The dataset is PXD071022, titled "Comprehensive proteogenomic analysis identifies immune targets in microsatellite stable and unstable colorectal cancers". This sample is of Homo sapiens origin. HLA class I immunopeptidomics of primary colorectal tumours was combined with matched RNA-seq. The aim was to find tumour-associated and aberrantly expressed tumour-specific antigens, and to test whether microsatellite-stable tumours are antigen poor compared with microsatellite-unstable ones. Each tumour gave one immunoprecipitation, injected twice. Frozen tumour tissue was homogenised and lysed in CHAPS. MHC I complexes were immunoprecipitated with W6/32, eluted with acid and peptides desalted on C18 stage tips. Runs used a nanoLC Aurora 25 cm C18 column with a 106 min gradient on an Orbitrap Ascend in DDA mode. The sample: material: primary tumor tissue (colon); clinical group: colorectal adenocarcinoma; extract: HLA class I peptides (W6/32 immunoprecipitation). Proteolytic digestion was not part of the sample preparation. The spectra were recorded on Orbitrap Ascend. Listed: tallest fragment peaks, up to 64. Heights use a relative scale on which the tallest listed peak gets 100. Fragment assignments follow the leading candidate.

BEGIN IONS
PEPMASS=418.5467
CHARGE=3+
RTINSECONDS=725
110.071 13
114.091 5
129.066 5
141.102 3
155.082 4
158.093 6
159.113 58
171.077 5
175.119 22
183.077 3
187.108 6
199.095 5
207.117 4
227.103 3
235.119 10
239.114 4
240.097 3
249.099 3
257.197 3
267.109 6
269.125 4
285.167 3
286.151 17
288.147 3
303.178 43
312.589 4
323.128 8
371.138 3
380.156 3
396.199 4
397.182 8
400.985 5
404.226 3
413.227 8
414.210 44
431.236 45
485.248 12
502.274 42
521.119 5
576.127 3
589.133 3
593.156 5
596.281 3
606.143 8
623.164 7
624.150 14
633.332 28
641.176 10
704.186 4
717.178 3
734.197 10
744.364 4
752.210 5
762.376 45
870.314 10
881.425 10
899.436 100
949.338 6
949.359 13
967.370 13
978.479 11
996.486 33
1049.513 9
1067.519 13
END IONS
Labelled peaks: 175.119: y1, 303.178: y2, 404.226: y3, 633.332: y5, 762.376: y6, 899.436: y7, 996.486: y8, 1067.519: y9, 187.108: b2, 158.093: y1-NH3, 285.167: y2-H2O, 286.151: y2-NH3, 744.364: y6-H2O, 881.425: y7-H2O, 978.479: y8-H2O, 1049.513: y9-H2O, 159.113: a2, 235.119: internal-PH, 239.114: internal-HE-CO, 249.099: internal-HE-H2O, 267.109: internal-HE, 110.071: immonium H
Rank 1: SVAPHETQTQR (firm)
Calculated mass: 1252.6160 Da
Precursor mass error: +1.8 ppm
Explained intensity: 56%
Backbone bonds with an ion: 8 of 10
Protein match: E3 ubiquitin-protein ligase RNF180 (RNF180, Q86T96)
Stretches of unproven order: S1-V2, T7-Q8